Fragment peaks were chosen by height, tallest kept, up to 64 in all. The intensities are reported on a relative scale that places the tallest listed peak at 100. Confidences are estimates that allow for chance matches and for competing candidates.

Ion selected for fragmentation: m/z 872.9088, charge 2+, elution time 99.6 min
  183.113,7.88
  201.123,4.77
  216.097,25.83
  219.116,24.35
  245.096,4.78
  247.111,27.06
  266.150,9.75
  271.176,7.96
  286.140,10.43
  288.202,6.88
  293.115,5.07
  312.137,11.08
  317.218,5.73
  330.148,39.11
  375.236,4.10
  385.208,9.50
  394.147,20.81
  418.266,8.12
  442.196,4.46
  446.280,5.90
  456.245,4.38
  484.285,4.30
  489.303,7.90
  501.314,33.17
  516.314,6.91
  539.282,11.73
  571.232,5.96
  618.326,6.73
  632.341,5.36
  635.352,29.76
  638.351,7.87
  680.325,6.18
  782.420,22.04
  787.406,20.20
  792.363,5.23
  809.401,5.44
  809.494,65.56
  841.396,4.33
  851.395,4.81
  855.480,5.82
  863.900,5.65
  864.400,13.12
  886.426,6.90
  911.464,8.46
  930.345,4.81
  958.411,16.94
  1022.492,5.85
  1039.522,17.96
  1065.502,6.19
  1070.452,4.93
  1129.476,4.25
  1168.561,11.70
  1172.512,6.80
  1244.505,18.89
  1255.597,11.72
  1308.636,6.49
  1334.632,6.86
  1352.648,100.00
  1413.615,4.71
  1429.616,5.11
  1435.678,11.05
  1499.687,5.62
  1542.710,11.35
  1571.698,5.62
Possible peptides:
1. FAVNGFSESLM[Oxidation]EELR | 60%
Neutral mass: 1743.803 Da
Labelled peaks: 219.116 -> b2, 864.400 -> precursor-NH3 2+, 271.176 -> y2-NH3, 288.202 -> y2, 1022.492 -> y8, 863.900 -> precursor-H2O 2+
Probably co-isolated: M[Oxidation]VM[Oxidation]PSEQEFPYTVR (2+, m/z 873.40): 247.111 -> b2, 375.236 -> y3, 394.147 -> b3, 635.352 -> y5, 782.420 -> y6, 911.464 -> y7, 1039.522 -> y8, 1168.561 -> y9, 1255.597 -> y10, 1352.648 -> y11, 1499.687 -> y12

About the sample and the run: Species sampled: Chlorobaculum tepidum TLS. Experimental condition: material: whole cell lysate; time: 20 hours post incubation. Cleaved with trypsin. Ions fragmented via HCD.